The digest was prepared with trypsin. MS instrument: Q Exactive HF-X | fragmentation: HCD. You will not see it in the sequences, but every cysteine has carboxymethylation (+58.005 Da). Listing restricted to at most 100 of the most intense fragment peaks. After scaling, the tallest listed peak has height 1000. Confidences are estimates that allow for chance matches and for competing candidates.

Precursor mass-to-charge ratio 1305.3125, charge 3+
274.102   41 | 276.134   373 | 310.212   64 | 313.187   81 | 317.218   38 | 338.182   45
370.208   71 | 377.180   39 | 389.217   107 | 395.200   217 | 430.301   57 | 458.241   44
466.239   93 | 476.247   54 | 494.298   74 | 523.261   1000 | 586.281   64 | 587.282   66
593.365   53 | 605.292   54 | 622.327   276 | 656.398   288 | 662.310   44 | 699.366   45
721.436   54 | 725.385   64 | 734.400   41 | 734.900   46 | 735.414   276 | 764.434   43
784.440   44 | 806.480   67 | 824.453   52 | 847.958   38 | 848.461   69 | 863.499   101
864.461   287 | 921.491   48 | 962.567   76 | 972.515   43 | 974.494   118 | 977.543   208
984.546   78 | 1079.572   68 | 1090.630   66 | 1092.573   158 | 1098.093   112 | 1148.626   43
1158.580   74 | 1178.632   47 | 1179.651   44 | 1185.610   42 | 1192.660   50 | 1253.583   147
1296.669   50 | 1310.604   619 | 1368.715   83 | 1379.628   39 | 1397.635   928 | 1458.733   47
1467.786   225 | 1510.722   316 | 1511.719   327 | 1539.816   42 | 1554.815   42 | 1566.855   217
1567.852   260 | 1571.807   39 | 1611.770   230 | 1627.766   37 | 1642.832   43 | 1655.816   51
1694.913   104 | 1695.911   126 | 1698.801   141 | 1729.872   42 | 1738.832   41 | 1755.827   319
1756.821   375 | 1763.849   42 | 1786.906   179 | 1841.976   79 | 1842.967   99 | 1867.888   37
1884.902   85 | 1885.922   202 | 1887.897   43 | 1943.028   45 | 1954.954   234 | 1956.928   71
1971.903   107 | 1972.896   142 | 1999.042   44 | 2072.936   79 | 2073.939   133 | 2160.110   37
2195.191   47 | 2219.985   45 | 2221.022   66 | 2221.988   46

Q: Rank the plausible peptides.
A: FQLSEGPSKPSPLVVQFTSEGSTLSGCDIELVGAGYR
ID confidence: 0.99

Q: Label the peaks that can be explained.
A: 338.182 [y2+ +YR], 395.200 [y3+ +G], 466.239 [y4+ +A], 523.261 [y5+ +G], 622.327 [y6+ +V], 735.414 [y7+ +L], 864.461 [y8+ +E], 977.543 [y9+ +I], 1092.573 [y10+ +D], 1253.583 [y11+ +C], 1310.604 [y12+ +G], 1397.635 [y13+ +S], 1510.722 [y14+ +L], 1611.770 [y15+ +T], 1698.801 [y16+ +S], 1755.827 [y17+ +G], 1971.903 [y19+ +SE], 2072.936 [y20+ +T], 276.134 [b2+ +FQ], 389.217 [b3+ +L], 476.247 [b4+ +S], 605.292 [b5+ +E], 662.310 [b6+ +G], 974.494 [b9+ +PSK], 1158.580 [b11+ +PS], 1368.715 [b13+ +PL], 1467.786 [b14+ +V], 734.400 [b14++], 1566.855 [b15+ +V], 1694.913 [b16+ +Q], 847.958 [b16++], 1841.976 [b17+ +F], 921.491 [b17++], 1943.028 [b18+ +T], 1379.628 [y13-H2O+], 458.241 [b4-H2O+], 587.282 [b5-H2O+], 725.385 [b14-H2O++], 274.102 [SEG internal], 310.212 [PLV internal], 313.187 [PSK internal], 370.208 [GPSK internal], 377.180 [QFT internal], 494.298 [PSPLV internal], 593.365 [PSPLVV internal], 734.900 [b14++ isotope], 848.461 [b16++ isotope], 1511.719 [y14+ isotope], 1567.852 [b15+ isotope], 1695.911 [b16+ isotope], 1756.821 [y17+ isotope], 1842.967 [b17+ isotope], 1972.896 [y19+ isotope], 2073.939 [y20+ isotope]

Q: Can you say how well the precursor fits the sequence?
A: Compared with the calculated m/z (1305.3103), the error amounts to +1.7 ppm.

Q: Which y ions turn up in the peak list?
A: y2, y3, y4, y5, y6, y7, y8, y9, y10, y11, y12, y13, y14, y15, y16, y17, y19 and y20.

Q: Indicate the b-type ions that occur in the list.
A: b2, b3, b4, b5, b6, b9, b11, b13, b14, b15, b16, b17 and b18.